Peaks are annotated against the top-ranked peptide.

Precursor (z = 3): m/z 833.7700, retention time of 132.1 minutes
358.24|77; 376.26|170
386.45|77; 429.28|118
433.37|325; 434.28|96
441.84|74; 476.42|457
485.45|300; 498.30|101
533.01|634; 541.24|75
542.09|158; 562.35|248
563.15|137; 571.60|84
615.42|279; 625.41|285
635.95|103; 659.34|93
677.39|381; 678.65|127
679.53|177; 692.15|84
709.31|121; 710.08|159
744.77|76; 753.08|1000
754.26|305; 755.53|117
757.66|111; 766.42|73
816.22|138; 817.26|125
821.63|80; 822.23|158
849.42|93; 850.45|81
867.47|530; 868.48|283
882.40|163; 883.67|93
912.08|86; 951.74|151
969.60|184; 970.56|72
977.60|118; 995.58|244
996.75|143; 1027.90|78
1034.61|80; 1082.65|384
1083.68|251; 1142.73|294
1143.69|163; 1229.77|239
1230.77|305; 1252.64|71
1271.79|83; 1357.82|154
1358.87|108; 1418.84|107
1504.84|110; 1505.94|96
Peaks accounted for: 376.26 -> y1; 433.37 -> y2; 562.35 -> y3; 677.39 -> y4; 867.47 -> y5; 995.58 -> y6; 1142.73 -> y7; 635.95 -> y8++; 709.31 -> y9++; 429.28 -> b2; 625.41 -> b4; 882.40 -> b6; 441.84 -> b6++; 485.45 -> b7++; 1082.65 -> b8; 542.09 -> b8++; 1229.77 -> b9; 615.42 -> b9++; 1357.82 -> b10; 679.53 -> b10++; 1504.84 -> b11; 753.08 -> b11++; 912.08 -> b13++; 659.34 -> y4-H2O; 849.42 -> y5-H2O; 977.60 -> y6-H2O; 1252.64 -> y8-H2O; 533.01 -> b8-H2O++; 498.30 -> a3 or y6++; 969.60 -> b7 or b14++; 434.28 -> y2 isotope; 868.48 -> y5 isotope; 996.75 -> y6 isotope; 1083.68 -> b8 isotope; 1143.69 -> y7 isotope; 1358.87 -> b10 isotope; 1505.94 -> b11 isotope
Proposed peptides:
  [+229.1629]-QAPVEQSLFQFQW[+3.9949]DEGK[+229.1629] (90%)
Theoretical neutral mass: 2498.2847 Da
Protein: V-type proton ATPase subunit C (PAPYR_2569, A0ABQ8USQ3)
Observed mass: 2498.288 Da
Stretches of unproven order: Q1-A2, P3-V4, E5-Q6

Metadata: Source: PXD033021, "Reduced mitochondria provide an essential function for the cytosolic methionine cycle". The sample was taken from Paratrimastix pyriformis. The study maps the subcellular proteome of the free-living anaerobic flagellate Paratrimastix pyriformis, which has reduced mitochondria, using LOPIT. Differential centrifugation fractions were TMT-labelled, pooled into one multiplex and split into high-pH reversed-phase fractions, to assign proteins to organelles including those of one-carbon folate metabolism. Sample details: material: cells; tmt channels: differential centrifugation subcellular fractions (LOPIT). Proteolytic enzyme: trypsin. Precursors were fragmented using CID; instrument: Orbitrap Fusion. Low-resolution MS/MS; allow 0.5 m/z on fragment masses.